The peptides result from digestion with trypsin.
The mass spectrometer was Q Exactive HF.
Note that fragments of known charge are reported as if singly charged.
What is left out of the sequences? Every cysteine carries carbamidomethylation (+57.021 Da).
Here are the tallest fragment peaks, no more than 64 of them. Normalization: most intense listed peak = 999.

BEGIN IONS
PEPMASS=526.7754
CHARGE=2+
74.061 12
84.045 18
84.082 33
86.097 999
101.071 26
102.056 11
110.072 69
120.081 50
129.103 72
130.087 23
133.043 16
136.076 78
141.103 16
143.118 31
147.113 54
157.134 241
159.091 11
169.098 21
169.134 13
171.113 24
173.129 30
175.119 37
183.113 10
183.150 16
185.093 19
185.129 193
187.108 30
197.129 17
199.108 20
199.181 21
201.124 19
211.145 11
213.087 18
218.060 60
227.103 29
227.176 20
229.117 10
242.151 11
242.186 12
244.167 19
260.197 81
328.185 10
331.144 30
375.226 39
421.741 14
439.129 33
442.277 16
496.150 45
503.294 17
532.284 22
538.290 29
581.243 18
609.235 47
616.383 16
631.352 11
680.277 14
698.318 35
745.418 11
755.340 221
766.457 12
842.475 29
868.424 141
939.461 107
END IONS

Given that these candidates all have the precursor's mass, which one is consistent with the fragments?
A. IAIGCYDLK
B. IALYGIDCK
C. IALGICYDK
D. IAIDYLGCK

Choice A, IAIGCYDLK. Series b and y, matched ions: 9 for A, 5 for B, 6 for C and 5 for D.

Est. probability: 0.99
Annotation: 84.082 -> imm. K-17 | 86.097 -> imm. L/I | 129.103 -> y1-18 | 130.087 -> y1-17 | 133.043 -> imm. C(cam) | 136.076 -> imm. Y | 143.118 -> internal IG-28 | 147.113 -> y1 | 157.134 -> a2 | 171.113 -> internal IG | 185.129 -> b2 | 201.124 -> internal DL-28 | 218.060 -> internal GC | 229.117 -> internal DL | 242.151 -> internal AIG | 242.186 -> y2-18 | 260.197 -> y2 | 331.144 -> internal IGC | 375.226 -> y3 | 439.129 -> internal CYD | 496.150 -> internal GCYD | 538.290 -> y4 | 698.318 -> y5 | 755.340 -> y6 | 868.424 -> y7 | 939.461 -> y8